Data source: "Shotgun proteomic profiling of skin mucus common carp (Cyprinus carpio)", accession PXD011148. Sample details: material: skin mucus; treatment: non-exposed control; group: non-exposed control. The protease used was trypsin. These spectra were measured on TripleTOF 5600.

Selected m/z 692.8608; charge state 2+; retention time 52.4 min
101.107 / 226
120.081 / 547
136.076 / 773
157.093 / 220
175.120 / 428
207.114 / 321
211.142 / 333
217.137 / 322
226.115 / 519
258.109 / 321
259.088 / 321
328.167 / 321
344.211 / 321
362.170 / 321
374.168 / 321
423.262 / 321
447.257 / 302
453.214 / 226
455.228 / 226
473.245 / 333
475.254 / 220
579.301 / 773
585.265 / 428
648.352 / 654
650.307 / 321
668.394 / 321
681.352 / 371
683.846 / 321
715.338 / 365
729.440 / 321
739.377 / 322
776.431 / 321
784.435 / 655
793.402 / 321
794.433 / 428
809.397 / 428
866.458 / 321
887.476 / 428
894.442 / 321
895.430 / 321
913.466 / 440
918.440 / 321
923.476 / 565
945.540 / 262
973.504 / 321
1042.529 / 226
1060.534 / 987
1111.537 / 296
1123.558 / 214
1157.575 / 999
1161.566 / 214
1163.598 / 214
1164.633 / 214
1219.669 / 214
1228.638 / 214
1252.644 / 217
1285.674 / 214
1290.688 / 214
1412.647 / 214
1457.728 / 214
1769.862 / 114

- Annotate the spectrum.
  101.107 imm K, 120.081 imm F, 136.076 imm Y, 362.170 int(PTY), 423.262 y3, 475.254 int(PTYI), 579.301 y9^2, 683.846 precursor-H2O^2, 784.435 y6, 913.466 y7, 1042.529 y8-H2O, 1060.534 y8, 1157.575 y9, 1228.638 y10

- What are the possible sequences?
  VGAPFEPTYIYK (99%)

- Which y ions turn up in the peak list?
  y3, y6, y7, y8, y9 and y10.